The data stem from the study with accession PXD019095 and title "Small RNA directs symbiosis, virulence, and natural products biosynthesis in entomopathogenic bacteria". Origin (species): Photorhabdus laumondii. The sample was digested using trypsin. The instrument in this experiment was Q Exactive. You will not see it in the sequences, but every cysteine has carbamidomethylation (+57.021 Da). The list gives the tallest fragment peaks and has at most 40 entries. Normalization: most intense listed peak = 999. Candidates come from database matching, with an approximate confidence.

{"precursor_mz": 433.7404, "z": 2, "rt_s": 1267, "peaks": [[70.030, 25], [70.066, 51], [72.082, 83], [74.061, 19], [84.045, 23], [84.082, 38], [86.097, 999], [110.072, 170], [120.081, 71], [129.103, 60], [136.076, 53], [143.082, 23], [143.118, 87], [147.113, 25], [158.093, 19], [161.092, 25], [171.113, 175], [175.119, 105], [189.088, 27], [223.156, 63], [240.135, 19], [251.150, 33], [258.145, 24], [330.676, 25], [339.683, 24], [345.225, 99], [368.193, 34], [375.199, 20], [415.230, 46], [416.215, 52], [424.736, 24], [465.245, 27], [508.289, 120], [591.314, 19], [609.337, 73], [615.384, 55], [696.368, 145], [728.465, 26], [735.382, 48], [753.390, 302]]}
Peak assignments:
175.119: y1
345.225: y3
508.289: y4
609.337: y5
696.368: y6
753.390: y7
171.113: b2
258.145: b3
158.093: y1-17
339.683: y6-18^2+
735.382: y7-18
368.193: y7-18^2+
240.135: b3-18
143.118: a2
424.736: parent-18^2+
161.092: internal ST-28
189.088: internal ST
74.061: immonium T
86.097: immonium L/I
136.076: immonium Y
Putative peptide: LGSTYGIR
Chance of being right: 99%
Molecular formula: C38H63N11O12
Calculated monoisotopic mass: 865.4658 Da
Matched intensity: 72%
Bond coverage: 6 of 7
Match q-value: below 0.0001
Precursor neutral mass: 865.466 Da
Order taken from the database: G6-I7